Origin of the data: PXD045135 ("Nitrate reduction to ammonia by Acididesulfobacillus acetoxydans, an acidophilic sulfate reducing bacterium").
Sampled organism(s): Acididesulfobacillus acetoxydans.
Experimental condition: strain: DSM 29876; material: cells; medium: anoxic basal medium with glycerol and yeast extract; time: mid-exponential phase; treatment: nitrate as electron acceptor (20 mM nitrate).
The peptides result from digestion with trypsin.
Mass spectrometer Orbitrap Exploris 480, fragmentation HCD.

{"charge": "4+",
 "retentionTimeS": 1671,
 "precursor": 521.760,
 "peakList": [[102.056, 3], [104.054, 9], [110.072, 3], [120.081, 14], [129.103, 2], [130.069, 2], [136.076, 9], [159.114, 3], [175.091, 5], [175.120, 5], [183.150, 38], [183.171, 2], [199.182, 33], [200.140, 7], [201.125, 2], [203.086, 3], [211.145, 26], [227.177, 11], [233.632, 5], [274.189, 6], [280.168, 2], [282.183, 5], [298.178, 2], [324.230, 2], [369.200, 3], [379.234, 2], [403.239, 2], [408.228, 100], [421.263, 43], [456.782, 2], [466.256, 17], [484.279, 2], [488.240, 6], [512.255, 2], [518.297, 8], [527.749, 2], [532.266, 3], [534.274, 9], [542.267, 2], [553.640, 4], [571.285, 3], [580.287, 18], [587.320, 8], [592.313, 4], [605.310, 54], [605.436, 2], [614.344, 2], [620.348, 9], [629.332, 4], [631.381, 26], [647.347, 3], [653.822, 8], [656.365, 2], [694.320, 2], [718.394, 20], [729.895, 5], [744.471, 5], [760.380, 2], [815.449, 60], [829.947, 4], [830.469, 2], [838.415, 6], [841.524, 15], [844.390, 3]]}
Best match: PLSVSYMFPSHGSVEPGHR, probability 99%
PTMs: none | Theoretical neutral mass: 2082.9945 Da | Matched intensity: 29% | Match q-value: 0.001 | Source protein: Nicotinate-nucleotide--dimethylbenzimidazole phosphoribosyltransferase (cobT, A0A8S0XBY8) | Taxon: Acididesulfobacillus acetoxydans | Precursor neutral mass: 2083.011 Da | Specificity: one end was not made by the enzyme
Peaks accounted for:
m/z 175.120: y(1)
m/z 369.200: y(3)
m/z 466.256: y(4)
m/z 233.632: y(4)^2+
m/z 838.415: y(8)
m/z 488.240: y(9)^2+
m/z 580.287: y(11)^2+
m/z 653.822: y(12)^2+
m/z 844.390: y(15)^2+
m/z 211.145: b(2)
m/z 298.178: b(3)
m/z 484.279: b(5)
m/z 647.347: b(6)
m/z 571.285: y(11)-18^2+
m/z 280.168: b(3)-18
m/z 379.234: b(4)-18
m/z 629.332: b(6)-18
m/z 760.380: b(7)-18
m/z 183.150: a(2)
m/z 102.056: E immonium
m/z 104.054: M immonium
m/z 110.072: H immonium
m/z 120.081: F immonium
m/z 136.076: Y immonium